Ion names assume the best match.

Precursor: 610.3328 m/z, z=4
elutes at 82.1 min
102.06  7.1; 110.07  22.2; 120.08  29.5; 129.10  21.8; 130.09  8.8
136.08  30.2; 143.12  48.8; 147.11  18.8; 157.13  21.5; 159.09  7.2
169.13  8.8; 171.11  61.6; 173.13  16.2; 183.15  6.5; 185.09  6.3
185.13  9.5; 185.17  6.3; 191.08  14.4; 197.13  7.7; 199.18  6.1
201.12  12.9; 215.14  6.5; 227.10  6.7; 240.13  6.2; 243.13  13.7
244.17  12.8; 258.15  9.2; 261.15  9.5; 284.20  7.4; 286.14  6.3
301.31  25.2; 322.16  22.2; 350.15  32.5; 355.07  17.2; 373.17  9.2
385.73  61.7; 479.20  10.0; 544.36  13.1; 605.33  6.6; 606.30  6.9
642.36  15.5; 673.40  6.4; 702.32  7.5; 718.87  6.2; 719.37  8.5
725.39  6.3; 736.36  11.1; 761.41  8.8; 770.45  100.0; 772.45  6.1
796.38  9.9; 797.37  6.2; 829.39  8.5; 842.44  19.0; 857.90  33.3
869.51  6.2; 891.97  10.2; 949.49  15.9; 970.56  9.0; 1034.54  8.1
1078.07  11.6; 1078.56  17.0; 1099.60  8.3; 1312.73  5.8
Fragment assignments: {"y1 +K": 147.11, "y4 +LQR": 544.36, "y5 +E": 673.40, "y6 +P": 770.45, "y6(2+)": 385.73, "y7 +V": 869.51, "y8 +T": 970.56, "y9 +E": 1099.60, "y11 +NV": 1312.73, "y12(2+) +H": 725.39, "y14(2+) +YA": 842.44, "y15(2+) +V": 891.97, "y16(2+) +D": 949.49, "y18(2+) +GL": 1034.54, "y19(2+) +S": 1078.07, "b2 +VA": 171.11, "b3 +L": 284.20, "y1-18": 129.10, "y1-17": 130.09, "a2": 143.12, "internal AL-28": 157.13, "internal VP-28": 169.13, "internal LS-28": 173.13, "internal AL": 185.13, "internal VP": 197.13, "internal LS": 201.12, "internal EL-28": 215.14, "internal PE": 227.10, "internal LSG-18": 240.13, "internal EL": 243.13, "internal LSG": 258.15, "internal GLD": 286.14, "internal SGLD": 373.17, "imm(E)": 102.06, "imm(H)": 110.07, "imm(Y)": 136.08, "y19(2+) isotope": 1078.56}
Match: VALSGLDVYAHNVETVPELQRK [0.99]
Mods: none; Molecular formula: C108H176N30O34; Precursor error: +2.3 ppm; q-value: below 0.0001; Protein match: Lipoyl synthase, mitochondrial (Lias, Q99M04); Neutral mass: 2437.302 Da; Residues the ladder does not order: V1-A2, G5-L6, Y9-A10, N12-V13, L19-R21

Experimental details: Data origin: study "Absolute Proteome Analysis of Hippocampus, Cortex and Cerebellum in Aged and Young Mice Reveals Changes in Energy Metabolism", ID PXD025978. This one is from Mus musculus. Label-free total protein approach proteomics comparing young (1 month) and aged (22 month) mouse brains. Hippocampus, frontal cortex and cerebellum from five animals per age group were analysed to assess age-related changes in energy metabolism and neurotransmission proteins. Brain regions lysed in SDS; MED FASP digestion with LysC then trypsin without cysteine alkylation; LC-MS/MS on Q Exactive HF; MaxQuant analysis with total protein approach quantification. Protease: trypsin. Fragmentation: HCD; instrument: Q Exactive HF.